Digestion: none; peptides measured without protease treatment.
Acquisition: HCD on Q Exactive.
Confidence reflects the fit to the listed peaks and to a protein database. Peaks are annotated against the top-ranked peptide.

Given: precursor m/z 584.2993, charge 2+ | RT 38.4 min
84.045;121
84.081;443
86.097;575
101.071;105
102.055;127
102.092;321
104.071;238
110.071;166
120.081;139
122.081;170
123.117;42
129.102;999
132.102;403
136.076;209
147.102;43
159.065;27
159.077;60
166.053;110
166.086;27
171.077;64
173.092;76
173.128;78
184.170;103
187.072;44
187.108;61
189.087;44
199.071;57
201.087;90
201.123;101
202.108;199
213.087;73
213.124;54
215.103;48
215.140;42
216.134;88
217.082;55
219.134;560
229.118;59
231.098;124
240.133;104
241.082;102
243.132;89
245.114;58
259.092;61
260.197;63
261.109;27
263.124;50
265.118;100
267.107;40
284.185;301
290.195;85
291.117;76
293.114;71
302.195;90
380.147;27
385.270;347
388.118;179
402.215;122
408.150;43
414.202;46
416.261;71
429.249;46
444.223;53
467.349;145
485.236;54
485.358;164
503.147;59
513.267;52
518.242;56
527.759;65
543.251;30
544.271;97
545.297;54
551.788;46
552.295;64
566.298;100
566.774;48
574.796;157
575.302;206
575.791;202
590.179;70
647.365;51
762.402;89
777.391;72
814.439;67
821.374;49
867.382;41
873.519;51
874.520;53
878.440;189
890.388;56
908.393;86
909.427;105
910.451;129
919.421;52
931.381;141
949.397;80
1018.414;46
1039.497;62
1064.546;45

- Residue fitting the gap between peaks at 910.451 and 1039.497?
  Gap of 129.046 observed, consistent with residue mass 129.043 for glutamate (E).

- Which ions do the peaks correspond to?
  132.102 y1 +L; 260.197 y2 +K; 910.451 y8; 1039.497 y9 +E; 821.374 b7; 908.393 b8 +S; 240.133 b2-18; 890.388 b8-18; 575.791 p-17^2; 84.045 E-18 immonium; 84.081 K-17 immonium; 86.097 L/I immonium; 102.055 E immonium; 120.081 F immonium

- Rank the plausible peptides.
  KEFEEASSKL, probability 0.99